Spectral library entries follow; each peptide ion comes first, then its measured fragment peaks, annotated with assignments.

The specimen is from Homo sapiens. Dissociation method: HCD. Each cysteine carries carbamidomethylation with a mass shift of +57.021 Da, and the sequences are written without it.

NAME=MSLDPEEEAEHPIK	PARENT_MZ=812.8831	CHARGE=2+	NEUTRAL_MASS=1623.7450
#1 (111.43,2)
#2 (114.66,2)
#3 (115.67,2)
#4 (117.63,2)
#5 (134.44,2)
#6 (146.06,4)
#7 (147.11,4) y1+
#8 (149.41,3)
#9 (163.54,3)
#10 (173.13,6) SL-CO internal
#11 (183.15,4) PI-CO internal
#12 (189.40,3)
#13 (191.09,24) a2+
#14 (198.62,3)
#15 (199.11,4) PE-CO internal
#16 (201.07,5) b2-H2O+
#17 (201.12,5) SL internal
#18 (211.14,5) PI internal
#19 (219.08,38) b2+
#20 (220.78,4)
#21 (227.10,12) PE internal
#22 (235.12,3) HP internal
#23 (240.73,3)
#24 (314.16,29) b3-H2O+
#25 (316.15,25) SLD internal
#26 (346.44,4)
#27 (356.15,8) PEE internal
#28 (357.25,31) y3+
#29 (447.19,22) b4+
#30 (476.30,8) y4-H2O+
#31 (492.92,4)
#32 (494.31,9) y4+
#33 (509.68,4)
#34 (574.80,5)
#35 (589.79,77) y10++
#36 (647.30,8) y11++
#37 (685.27,7) PEEEAE internal
#38 (694.39,7) y6+
#39 (822.33,25)
#40 (823.45,8)
#41 (937.34,7)
#42 (952.47,19)
#43 (953.49,8)
#44 (1025.05,6)
#45 (1032.47,6)
#46 (1081.53,8) y9+
#47 (1178.57,100) y10+
#48 (1180.56,9)
#49 (1293.61,16) y11+
Posterior probability: 99%

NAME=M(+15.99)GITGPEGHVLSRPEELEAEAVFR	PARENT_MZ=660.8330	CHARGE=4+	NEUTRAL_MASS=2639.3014
#1 (110.07,5) imm H
#2 (120.08,4) imm F
#3 (136.08,5)
#4 (141.07,4) b2-CH4SO+
#5 (173.13,3)
#6 (175.12,5) y1+
#7 (177.07,5) a2+
#8 (205.06,17) b2+
#9 (226.12,6)
#10 (226.15,7)
#11 (227.10,4) PE internal
#12 (254.15,9) b3-CH4SO+
#13 (290.15,8) a3+
#14 (315.04,8)
#15 (318.15,29) b3+
#16 (416.70,6)
#17 (492.29,8) y4+
#18 (496.99,4)
#19 (539.00,5)
#20 (549.26,5)
#21 (621.33,6) y5+
#22 (628.00,4) y16+++
#23 (640.33,3)
#24 (640.58,7)
#25 (640.83,4)
#26 (644.84,25) parent-CH4SO++++
#27 (645.08,46) parent-CH4SO++++ M+1
#28 (645.33,28) parent-CH4SO++++ M+2
#29 (647.00,4) y17+++
#30 (647.34,8) y17+++ M+1
#31 (652.79,8)
#32 (656.58,12) parent-NH3++++
#33 (656.83,12) parent-NH3++++ M+1
#34 (678.33,4)
#35 (692.37,8) y6+
#36 (695.34,3)
#37 (722.37,24) y19+++
#38 (741.38,39) y20+++
#39 (750.34,5)
#40 (760.41,4)
#41 (766.89,9) y13++
#42 (769.06,6)
#43 (775.06,60) y21+++
#44 (775.40,100) y21+++ M+1
#45 (812.76,11) y22+++
#46 (821.42,5) y7+
#47 (823.43,35) y14++
#48 (831.76,6) y23+++
#49 (832.10,11) y23+++ M+1
#50 (835.10,8)
#51 (836.09,8)
#52 (872.97,27) y15++
#53 (929.41,5)
#54 (934.49,4)
#55 (941.50,7) y16++
#56 (941.99,13) y16++ M+1
#57 (970.01,15) y17++
#58 (1008.49,3)
#59 (1034.52,4) y18++
#60 (1083.05,5) y19++
#61 (1097.51,6)
#62 (1107.56,5)
#63 (1111.57,5) y20++
#64 (1289.64,4) y11+
Posterior probability: 99%